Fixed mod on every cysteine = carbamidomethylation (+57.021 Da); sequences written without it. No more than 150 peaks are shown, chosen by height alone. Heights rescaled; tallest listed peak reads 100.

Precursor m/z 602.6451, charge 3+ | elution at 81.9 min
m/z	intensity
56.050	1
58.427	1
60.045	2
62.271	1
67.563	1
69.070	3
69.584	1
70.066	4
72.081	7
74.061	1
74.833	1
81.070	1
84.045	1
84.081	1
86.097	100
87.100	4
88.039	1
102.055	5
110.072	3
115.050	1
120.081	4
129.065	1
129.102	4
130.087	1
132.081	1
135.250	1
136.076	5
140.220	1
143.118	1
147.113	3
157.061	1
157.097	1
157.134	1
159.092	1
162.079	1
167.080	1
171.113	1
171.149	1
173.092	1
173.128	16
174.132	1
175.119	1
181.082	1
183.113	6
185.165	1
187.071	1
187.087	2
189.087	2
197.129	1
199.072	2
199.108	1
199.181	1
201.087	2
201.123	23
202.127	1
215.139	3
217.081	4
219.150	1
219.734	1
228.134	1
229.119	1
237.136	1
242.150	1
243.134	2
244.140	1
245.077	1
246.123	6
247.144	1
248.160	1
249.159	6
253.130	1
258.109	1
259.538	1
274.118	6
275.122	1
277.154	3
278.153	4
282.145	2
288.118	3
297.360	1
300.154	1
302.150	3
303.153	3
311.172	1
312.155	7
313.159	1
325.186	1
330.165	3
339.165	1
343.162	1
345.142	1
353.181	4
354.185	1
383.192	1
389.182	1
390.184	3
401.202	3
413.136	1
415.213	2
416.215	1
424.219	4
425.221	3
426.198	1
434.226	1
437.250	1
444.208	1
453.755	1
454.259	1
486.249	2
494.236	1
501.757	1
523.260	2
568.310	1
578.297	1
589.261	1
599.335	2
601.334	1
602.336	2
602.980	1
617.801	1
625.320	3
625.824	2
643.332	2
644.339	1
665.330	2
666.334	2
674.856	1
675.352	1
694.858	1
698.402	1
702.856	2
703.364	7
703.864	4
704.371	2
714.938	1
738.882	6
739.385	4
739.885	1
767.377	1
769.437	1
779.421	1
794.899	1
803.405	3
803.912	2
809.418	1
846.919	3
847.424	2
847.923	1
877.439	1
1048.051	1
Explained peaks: y1 +K 147.113 | y1++ 74.061 | y2 +M 278.153 | y3 +H 415.213 | y4 +A 486.249 | y5 +L 599.335 | y6 +V 698.402 | y7 +A 769.437 | y8++ +H 453.755 | y11++ +DEV 625.320 | y12++ +V 674.856 | y13++ +G 703.364 | y14++ +A 738.882 | y15++ +E 803.405 | y16++ +S 846.919 | b2 +IS 201.123 | b3 +E 330.165 | b4 +A 401.202 | y1-H2O 129.102 | y1-NH3 130.087 | y13-NH3++ 694.858 | y15-NH3++ 794.899 | b2-H2O 183.113 | b3-H2O 312.155 | b4-H2O 383.192 | a2 173.128 | int(AG) 129.065 | int(AV-CO) 143.118 | int(GV) 157.097 | int(AV) 171.113 | int(EA-CO) 173.092 | int(SE-CO) 189.087 | int(SE-H2O) 199.072 | int(EA) 201.087 | int(SE) 217.081 | int(AGV) 228.134 | int(EV) 229.119 | int(VH) 237.136 | int(DE) 245.077 | int(EAG) 258.109 | int(SEA) 288.118 | int(AGVD) 343.162 | int(SEAG) 345.142 | imm S 60.045 | imm V 72.081 | imm E-H2O 84.045 | imm K-NH3 84.081 | imm L/I 86.097 | imm D 88.039 | imm E 102.055 | imm H 110.072 | imm L/I isotope 87.100 | a2 isotope 174.132 | b2 isotope 202.127 | b3-H2O isotope 313.159 | y3 isotope 416.215 | y8++ isotope 454.259 | y11++ isotope 625.824 | y12++ isotope 675.352 | y13++ isotope 703.864 | y13++ 2nd isotope 704.371 | y14++ isotope 739.385 | y14++ 2nd isotope 739.885 | y15++ isotope 803.912 | y16++ isotope 847.424 | y16++ 2nd isotope 847.923
Best match: ISEAGVDEVHAVLAHMK (prob. 99%)
Formula: C78H128N22O25S
Theoretical neutral mass: 1804.9142 Da
Error: -0.4 ppm
Backbone bonds with an ion: 14 of 16
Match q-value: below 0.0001
Taxon: Cryptococcus neoformans
Neutral mass: 1804.913 Da
Residues whose order the peaks leave open: D7-V9

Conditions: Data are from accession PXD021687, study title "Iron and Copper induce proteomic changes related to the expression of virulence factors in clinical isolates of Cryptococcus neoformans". Sample: Cryptococcus neoformans VNI. Digestion was done with trypsin. MS instrument: Q Exactive HF.